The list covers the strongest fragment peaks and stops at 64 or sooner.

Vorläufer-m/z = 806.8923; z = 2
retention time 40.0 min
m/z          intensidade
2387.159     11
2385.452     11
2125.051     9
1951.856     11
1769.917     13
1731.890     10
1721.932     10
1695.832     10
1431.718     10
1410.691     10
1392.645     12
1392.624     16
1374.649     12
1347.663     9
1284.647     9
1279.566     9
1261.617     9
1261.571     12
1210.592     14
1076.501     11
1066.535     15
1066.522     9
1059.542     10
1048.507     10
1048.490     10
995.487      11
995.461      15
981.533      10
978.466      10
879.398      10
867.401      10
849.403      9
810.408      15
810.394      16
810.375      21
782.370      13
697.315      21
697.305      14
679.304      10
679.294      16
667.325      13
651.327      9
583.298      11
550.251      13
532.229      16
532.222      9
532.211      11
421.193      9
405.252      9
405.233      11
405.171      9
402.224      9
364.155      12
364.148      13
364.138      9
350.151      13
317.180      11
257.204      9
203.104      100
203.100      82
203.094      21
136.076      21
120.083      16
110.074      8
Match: EAYWFLGQAGSSIPS
ID confidence: almost certain, 99%
Modified residues: none; Formula: C75H105N17O23; Error: +8.1 ppm; Explained intensity: 37%; Cleavages seen: 9 of 14; Protein: 5'-3' exonuclease PLD3 (PLD3, Q8IV08); Observed mass: 1611.770 Da; Residues the ladder does not order: E1-Y3, G10-S11, S12-I13, P14-S15
Assignments: 203.104 -> y2, 136.076 -> immonium Y, 810.375 -> b6, 679.294 -> b5-H2O, 120.083 -> immonium F, 995.461 -> b8, 697.305 -> b5, 1210.592 -> b11, 364.148 -> b3, 550.251 -> b4, 1392.645 -> b13-H2O, 1048.490 -> b9-H2O, 867.401 -> b7, 978.466 -> b8-NH3, 1410.691 -> b13, 1279.566 -> b12-H2O, 1066.522 -> b9, 849.403 -> b7-H2O, 532.222 -> b4-H2O, 421.193 -> internal-AYW

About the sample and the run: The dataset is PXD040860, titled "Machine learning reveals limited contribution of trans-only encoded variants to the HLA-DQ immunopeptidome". Sample from Homo sapiens. No enzymatic digestion preceded the measurement of these peptides. Note that the instrument was TripleTOF 5600.